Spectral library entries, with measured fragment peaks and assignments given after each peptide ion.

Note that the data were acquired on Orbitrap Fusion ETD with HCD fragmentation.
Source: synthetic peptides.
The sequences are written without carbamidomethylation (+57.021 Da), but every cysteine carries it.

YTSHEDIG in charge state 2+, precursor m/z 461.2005
102.055 <28> (imm E)
110.071 <101> (imm H)
119.049 <24>
120.080 <25>
129.102 <50>
130.086 <16>
136.076 <973> (imm Y)
136.085 <13>
147.044 <18>
147.113 <32>
173.128 <75>
189.123 <93> (y2)
192.102 <193>
197.103 <16> (SH-CO internal)
201.123 <63> (DI-CO internal)
202.086 <18>
225.098 <125> (SH internal)
229.118 <20> (DI internal)
237.123 <255> (a2)
239.113 <25> (HE-CO internal)
245.075 <16> (ED internal)
265.117 <105> (b2)
267.109 <28> (HE internal)
308.134 <20> (TSH-H2O internal)
326.145 <47> (TSH internal)
328.156 <13>
329.662 <17>
333.176 <20>
336.129 <22> (SHE-H2O internal)
343.660 <52>
344.632 <39>
349.134 <15>
349.626 <19>
354.140 <71> (SHE internal)
358.136 <72> (b6-H2O++)
358.633 <43> (b6-H2O++ isotope)
364.123 <20> (HED-H2O internal)
367.142 <349> (b6++)
382.135 <127> (HED internal)
391.680 <14>
392.169 <26>
400.682 <70>
401.175 <120>
409.687 <475>
409.734 <10>
434.224 <13>
443.201 <16>
451.156 <30>
455.187 <57> (TSHE internal)
467.223 <16>
469.167 <350> (SHED internal)
471.198 <18> (b4-H2O)
489.210 <58> (b4)
495.218 <22> (HEDI internal)
541.786 <34>
552.199 <32>
554.257 <89>
557.269 <16>
564.237 <13>
570.213 <293>
580.198 <53>
582.245 <95>
590.256 <16> (a5)
591.322 <98>
618.250 <77> (b5)
637.292 <17>
639.273 <29> (y6-H2O)
655.304 <94>
657.284 <134> (y6)
661.283 <14>
665.289 <29>
683.299 <133>
693.285 <14>
697.254 <29>
715.267 <108> (b6-H2O)
716.257 <61>
732.320 <18>
733.278 <999> (b6)
740.319 <34> (y7-H2O)
758.329 <140> (y7)
759.322 <27> (y7 isotope)
818.361 <25> (a7)
846.361 <35> (b7)
P(correct): 99%

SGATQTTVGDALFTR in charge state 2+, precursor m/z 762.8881
101.071 <43> (imm Q)
129.102 <41>
145.060 <64> (b2)
147.395 <18>
147.412 <41>
155.081 <20> (AT-H2O internal)
161.091 <63>
171.076 <62>
173.093 <32> (AT internal)
175.119 <102> (y1)
178.210 <41>
178.226 <19>
185.091 <42>
189.086 <82>
203.120 <24>
212.103 <117> (TQ-H2O internal)
213.086 <85>
216.097 <94> (b3)
228.098 <213>
230.113 <198> (TQ internal)
246.108 <193>
272.123 <25> (VGD internal)
276.166 <114> (y2)
284.124 <184>
289.149 <116> (a4)
299.134 <126> (b4-H2O)
313.149 <53> (TQT-H2O internal)
316.159 <20>
317.146 <171> (b4)
331.161 <47> (TQT internal)
334.172 <18>
355.161 <50>
356.155 <17>
369.213 <23>
373.173 <20> (TVGD internal)
382.171 <71>
400.182 <112>
401.178 <17>
406.209 <22> (y3-NH3)
418.192 <46>
423.236 <153> (y3)
427.192 <61> (b5-H2O)
445.203 <37> (b5)
454.231 <17>
459.218 <25>
483.218 <18>
501.268 <114>
502.247 <22>
503.250 <45>
509.270 <57>
510.231 <65>
511.213 <46>
528.240 <115> (b6-H2O)
529.230 <47> (b6-NH3)
536.321 <95> (y4)
545.285 <50>
546.252 <61> (b6)
585.267 <24>
587.297 <21>
594.262 <25>
595.813 <44> (y11-H2O++)
596.309 <64> (y11-NH3++)
602.303 <23>
607.356 <446> (y5)
611.280 <70>
612.269 <25>
629.286 <81> (b7-H2O)
631.823 <17>
660.344 <40>
692.329 <17>
710.342 <25>
722.386 <111> (y6)
723.372 <60>
728.352 <57> (b8-H2O)
731.362 <18>
744.876 <22>
745.379 <78>
746.359 <22> (b8)
753.875 <76> (precursor-H2O++)
754.373 <103> (precursor-NH3++)
779.404 <999> (y7)
779.570 <18>
794.375 <41>
878.471 <567> (y8)
907.452 <21>
941.494 <234>
961.508 <24> (y9-H2O)
979.519 <758> (y9)
989.470 <19>
1072.543 <40>
1080.569 <233> (y10)
1089.563 <48>
1090.550 <100>
1107.578 <207>
1129.555 <110>
1190.613 <23> (y11-H2O)
1191.599 <55> (y11-NH3)
1208.623 <295> (y11)
1336.693 <25>
1337.697 <45>
P(correct): 99%

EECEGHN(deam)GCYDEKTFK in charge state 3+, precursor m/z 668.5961
102.055 <127> (a1)
107.049 <20>
110.071 <73> (imm H)
116.017 <30>
120.080 <28> (imm F)
121.559 <26>
129.102 <374> (y1-H2O)
130.086 <75> (y1-NH3)
133.043 <369> (imm C(cam))
136.075 <221> (imm Y)
147.113 <243> (y1)
147.124 <28>
174.002 <31>
175.117 <31>
178.205 <35>
178.222 <139>
179.049 <32>
183.703 <28>
195.073 <79>
199.072 <74>
213.087 <156>
214.006 <33>
231.097 <304> (a2)
240.133 <37>
241.082 <240> (b2-H2O)
244.165 <49>
250.627 <33>
258.110 <33>
259.092 <133> (b2)
290.080 <57> (EC internal)
291.164 <81>
294.180 <128> (y2)
301.138 <48>
310.105 <39>
317.681 <159> (y5-H2O++)
324.132 <51> (EGH internal)
347.107 <36> (CEG internal)
361.062 <51>
395.228 <173> (y3)
401.111 <266> (b3-H2O)
456.161 <41>
465.731 <71> (y7++)
484.153 <45> (CEGH internal)
523.324 <150> (y4)
545.744 <72> (y8++)
563.792 <50>
574.260 <238> (y9++)
576.892 <47>
582.569 <243> (y14+++)
599.195 <42>
604.315 <143>
619.579 <47>
631.768 <156> (y10++)
636.321 <39>
639.893 <41>
646.753 <50>
652.360 <242> (y5)
656.583 <351>
662.592 <999> (precursor-H2O+++)
696.236 <64>
700.300 <222> (y11++)
719.807 <114> (y12-H2O++)
724.239 <143> (b6-H2O)
728.810 <498> (y12++)
749.392 <58> (y6-H2O)
767.401 <308> (y6)
784.331 <273> (y13-H2O++)
793.337 <310> (y13++)
837.792 <54>
839.263 <57> (b7-H2O)
855.338 <48>
864.351 <143> (y14-H2O++)
864.840 <166> (y14-NH3++)
873.352 <639> (y14++)
896.279 <62> (b8-H2O)
904.386 <73>
930.457 <201> (y7)
937.880 <66> (y15++)
938.349 <45>
1056.307 <154> (b9-H2O)
1147.498 <181> (y9)
1262.524 <206> (y10)
1334.414 <57> (b11-H2O)
P(correct): 99%

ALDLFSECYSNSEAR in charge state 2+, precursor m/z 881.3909
120.081 <74> (imm F)
129.102 <36>
130.086 <14>
133.607 <15>
136.075 <38> (imm Y)
147.113 <13>
147.392 <13>
147.405 <28>
147.416 <30>
147.427 <19>
157.133 <141> (a2)
175.119 <87> (y1)
178.207 <20>
178.225 <22>
181.096 <12>
185.128 <148> (b2)
199.107 <15>
201.123 <82> (LD-CO internal)
209.091 <16>
219.112 <11>
226.156 <12>
227.102 <43>
229.118 <79> (LD internal)
233.164 <17> (LF-CO internal)
235.107 <11> (FS internal)
244.165 <44>
246.155 <106> (y2)
254.148 <22>
261.159 <18> (LF internal)
287.175 <17>
292.128 <18>
300.155 <571> (b3)
300.189 <27>
306.146 <14>
310.139 <21>
326.171 <12>
328.149 <47>
332.197 <38>
341.218 <182>
362.169 <15>
367.158 <17>
369.177 <34>
375.200 <12> (y3)
376.185 <56> (DLF internal)
385.190 <11>
385.243 <96> (a4)
402.201 <51>
413.240 <80> (b4)
431.226 <12>
447.222 <81>
462.230 <47> (y4)
463.217 <14> (DLFS internal)
469.284 <37>
473.670 <12>
486.201 <14>
498.222 <16>
515.283 <19>
532.308 <38>
536.236 <17>
575.241 <42>
576.269 <61> (y5)
581.297 <14>
593.256 <20>
595.262 <13>
647.324 <35>
663.303 <172> (y6)
672.298 <37>
675.268 <14> (y11++)
693.316 <11>
695.843 <13>
696.355 <12>
700.335 <12>
728.325 <22>
763.946 <176>
795.943 <147>
821.931 <53>
825.393 <15>
826.371 <186> (y7)
842.464 <11>
849.966 <999>
863.421 <19>
872.440 <16>
872.952 <16>
977.495 <16>
986.399 <266> (y8)
1058.585 <13>
1068.536 <55>
1069.542 <95>
1103.571 <20>
1115.440 <215> (y9)
1116.457 <37> (y9 isotope)
1157.614 <15>
1184.462 <36> (y10-H2O)
1202.474 <634> (y10)
1331.546 <18> (y11-H2O)
1349.539 <324> (y11)
1462.615 <20> (y12)
1552.891 <12>
1577.646 <45> (y13)
1682.831 <12>
P(correct): 99%